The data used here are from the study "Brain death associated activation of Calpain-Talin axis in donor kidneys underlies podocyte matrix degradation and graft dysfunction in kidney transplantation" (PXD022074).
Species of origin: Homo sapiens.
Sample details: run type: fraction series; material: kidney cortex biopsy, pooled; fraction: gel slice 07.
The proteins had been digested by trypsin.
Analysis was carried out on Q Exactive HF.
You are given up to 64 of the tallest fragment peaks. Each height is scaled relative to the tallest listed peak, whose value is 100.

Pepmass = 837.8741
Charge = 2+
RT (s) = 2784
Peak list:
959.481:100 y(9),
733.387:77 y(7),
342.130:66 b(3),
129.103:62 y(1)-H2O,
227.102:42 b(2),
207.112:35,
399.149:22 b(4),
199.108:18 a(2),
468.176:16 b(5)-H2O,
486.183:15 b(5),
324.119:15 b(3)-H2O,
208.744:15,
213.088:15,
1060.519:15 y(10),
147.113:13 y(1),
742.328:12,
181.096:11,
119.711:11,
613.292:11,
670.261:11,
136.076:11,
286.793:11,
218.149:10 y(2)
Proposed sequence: [Delta:H(2)C(2)]-EADGSETPEPFAAEAK
Assignment confidence: 0.90
Modified residues: an acetaldehyde adduct on the N-terminus | Calculated mass: 1673.7421 Da | Share of listed intensity explained: 77% | Backbone bonds with an ion: 9 of 15 | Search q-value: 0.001 | Neutral mass: 1673.734 Da | Order not fixed by the main ion series: E1-A2, P8-E9, P10-E14